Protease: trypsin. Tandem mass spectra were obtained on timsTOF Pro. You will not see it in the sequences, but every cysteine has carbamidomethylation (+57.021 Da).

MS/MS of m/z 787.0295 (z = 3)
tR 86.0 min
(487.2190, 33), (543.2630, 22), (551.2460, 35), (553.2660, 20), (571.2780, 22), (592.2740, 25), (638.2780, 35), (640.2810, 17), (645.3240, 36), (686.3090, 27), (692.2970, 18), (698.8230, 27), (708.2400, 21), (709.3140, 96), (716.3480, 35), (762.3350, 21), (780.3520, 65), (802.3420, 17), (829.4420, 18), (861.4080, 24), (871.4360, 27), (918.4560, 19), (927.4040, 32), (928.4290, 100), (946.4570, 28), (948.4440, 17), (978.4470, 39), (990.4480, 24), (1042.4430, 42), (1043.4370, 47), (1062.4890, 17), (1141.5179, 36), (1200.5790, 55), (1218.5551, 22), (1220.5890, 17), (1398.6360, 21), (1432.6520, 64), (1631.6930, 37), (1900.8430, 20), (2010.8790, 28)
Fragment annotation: y5 = 551.2460, y6 +S = 638.2780, y7 +A = 709.3140, y8 +A = 780.3520, y10 +DF = 1042.4430, y11 +V = 1141.5179, b7 = 571.2780, b8 +D = 686.3090, b10 +FI = 946.4570, b13 +NGT = 1218.5551, b15 +VD = 1432.6520, y8-64 = 716.3480, y8-18 = 762.3350, y10-64 = 978.4470, b7-18 = 553.2660, a10 = 918.4560, y10 isotope = 1043.4370
Peptide: GSGAGIQDFINGTVDFAASDAAM[Oxidation]K, 0.90
Modified residues: oxidation on M23 | Calculated monoisotopic mass: 2358.0798 Da | Precursor error: -5.6 ppm | Cleavages seen: 10 of 23 | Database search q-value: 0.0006 | Precursor neutral mass: 2358.067 Da